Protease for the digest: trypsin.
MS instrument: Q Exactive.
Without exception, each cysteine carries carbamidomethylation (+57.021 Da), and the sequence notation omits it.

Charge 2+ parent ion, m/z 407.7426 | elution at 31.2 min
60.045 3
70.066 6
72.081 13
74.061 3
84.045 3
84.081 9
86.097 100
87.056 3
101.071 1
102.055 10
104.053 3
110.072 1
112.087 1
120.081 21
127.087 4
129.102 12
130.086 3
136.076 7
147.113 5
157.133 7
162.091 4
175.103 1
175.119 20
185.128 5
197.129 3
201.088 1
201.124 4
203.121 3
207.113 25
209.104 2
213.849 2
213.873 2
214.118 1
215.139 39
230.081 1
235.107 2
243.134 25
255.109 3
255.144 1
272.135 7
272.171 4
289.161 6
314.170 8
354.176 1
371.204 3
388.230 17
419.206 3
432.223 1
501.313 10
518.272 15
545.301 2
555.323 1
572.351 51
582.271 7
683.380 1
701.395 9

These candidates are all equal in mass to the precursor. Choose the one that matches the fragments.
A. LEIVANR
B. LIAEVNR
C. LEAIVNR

LEAIVNR, candidate C. Matched b and y ion counts: 5 for A, 4 for B and 8 for C.

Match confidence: confident, 99%
Identified fragments:
mz,ion
72.081,immonium V
84.045,immonium E-H2O
86.097,immonium L/I
87.056,immonium N
102.055,immonium E
112.087,immonium R-NH3
157.133,int AI-CO
175.119,y1
185.128,int AI
201.088,int EA
214.118,int VN
215.139,a2
243.134,b2
272.135,y2-NH3
289.161,y2
314.170,b3
371.204,y3-NH3
388.230,y3
501.313,y4
555.323,y5-NH3
572.351,y5
683.380,y6-H2O
701.395,y6